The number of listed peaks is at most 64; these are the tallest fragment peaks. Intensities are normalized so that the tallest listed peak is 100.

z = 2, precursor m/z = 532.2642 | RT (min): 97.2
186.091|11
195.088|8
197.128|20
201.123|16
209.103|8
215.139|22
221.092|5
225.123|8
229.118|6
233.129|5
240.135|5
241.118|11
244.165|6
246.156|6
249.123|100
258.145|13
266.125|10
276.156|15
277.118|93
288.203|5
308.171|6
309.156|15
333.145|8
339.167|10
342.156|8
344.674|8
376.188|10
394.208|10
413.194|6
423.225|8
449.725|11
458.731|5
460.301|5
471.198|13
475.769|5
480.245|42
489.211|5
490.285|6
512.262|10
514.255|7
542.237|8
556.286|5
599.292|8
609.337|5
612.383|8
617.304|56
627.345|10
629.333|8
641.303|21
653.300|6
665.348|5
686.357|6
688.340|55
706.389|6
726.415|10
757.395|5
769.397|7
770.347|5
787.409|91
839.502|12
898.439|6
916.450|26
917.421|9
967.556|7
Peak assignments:
a2	249.123
b2	277.118
y7	787.409
y5	617.304
y6	688.340
y4	480.245
y8	916.450
b6	641.303
EV-CO internal	201.123
y5²⁺	309.156
y2	276.156
y2-H2O	258.145
HGFE internal	471.198
y8-H2O²⁺	449.725
AHG internal	266.125
y7²⁺	394.208
b3	376.188
b8	917.421
y3	423.225
AH internal	209.103
HG internal	195.088
y5-H2O	599.292
HGF internal	342.156
y6²⁺	344.674
y7-H2O	769.397
EV internal	229.118
VAH internal	308.171
y8-H2O	898.439
AHGF internal	413.194
y8²⁺	458.731
Hits:
- FEVAHGFEK | very strong
Elemental formula: C50H70N12O14
Calculated mass: 1062.5134 Da
Precursor error: +0.4 ppm
Bond coverage: 8 of 8
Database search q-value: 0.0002
From protein: Phenylalanine--tRNA ligase beta subunit (pheT, Q8KEF9)
Neutral mass: 1062.514 Da
Cleavage: one end was not made by the enzyme

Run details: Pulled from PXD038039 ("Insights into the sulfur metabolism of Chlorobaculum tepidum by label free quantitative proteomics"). The analysed material came from Chlorobaculum tepidum TLS. Conditions of this sample: material: whole cell lysate; time: 40 hours post incubation. Digestion enzyme: trypsin. The fragmentation method was HCD.